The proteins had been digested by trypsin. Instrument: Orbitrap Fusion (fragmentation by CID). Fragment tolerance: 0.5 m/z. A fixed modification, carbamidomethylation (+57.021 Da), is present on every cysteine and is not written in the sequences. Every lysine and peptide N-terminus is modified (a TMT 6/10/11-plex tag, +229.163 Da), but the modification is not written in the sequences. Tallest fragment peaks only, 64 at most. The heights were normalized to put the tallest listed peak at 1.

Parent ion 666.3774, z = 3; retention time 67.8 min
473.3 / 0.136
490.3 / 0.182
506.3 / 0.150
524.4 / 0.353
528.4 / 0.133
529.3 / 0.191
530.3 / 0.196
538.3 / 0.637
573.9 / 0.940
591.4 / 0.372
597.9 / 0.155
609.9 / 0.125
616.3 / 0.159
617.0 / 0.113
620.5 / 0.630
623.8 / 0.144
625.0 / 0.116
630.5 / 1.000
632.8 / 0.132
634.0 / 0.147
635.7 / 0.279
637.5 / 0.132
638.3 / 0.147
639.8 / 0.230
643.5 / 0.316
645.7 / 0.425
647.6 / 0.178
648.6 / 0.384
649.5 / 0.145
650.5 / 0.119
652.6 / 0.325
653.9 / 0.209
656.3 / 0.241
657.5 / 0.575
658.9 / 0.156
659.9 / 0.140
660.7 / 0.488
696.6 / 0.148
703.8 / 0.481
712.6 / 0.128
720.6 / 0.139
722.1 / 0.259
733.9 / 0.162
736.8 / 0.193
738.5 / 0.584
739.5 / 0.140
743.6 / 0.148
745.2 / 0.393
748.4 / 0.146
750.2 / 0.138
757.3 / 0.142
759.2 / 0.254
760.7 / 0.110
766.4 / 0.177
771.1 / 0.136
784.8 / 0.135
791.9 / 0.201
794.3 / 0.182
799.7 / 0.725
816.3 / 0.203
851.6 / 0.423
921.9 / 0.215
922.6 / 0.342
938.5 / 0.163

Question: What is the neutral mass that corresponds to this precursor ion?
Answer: That works out to 1996.110 Da: (m/z − 1.00728) × 3.

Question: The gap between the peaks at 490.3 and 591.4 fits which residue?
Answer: Gap 101.1: threonine (T), residue mass 101.0.

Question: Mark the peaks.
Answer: {"490.3": "y2", "528.4": "b3", "538.3": "b7 2+", "573.9": "b8 2+", "591.4": "y3", "630.5": "b9 2+", "660.7": "precursor-H2O 3+", "703.8": "b10 2+", "738.5": "y4", "739.5": "y4 13C", "851.6": "y5", "922.6": "y6", "938.5": "b6"}

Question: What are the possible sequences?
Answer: QAVHCIHAIFTNK, almost certain, 99%

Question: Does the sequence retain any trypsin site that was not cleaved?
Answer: None.

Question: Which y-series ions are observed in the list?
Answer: y2, y3, y4, y5 and y6.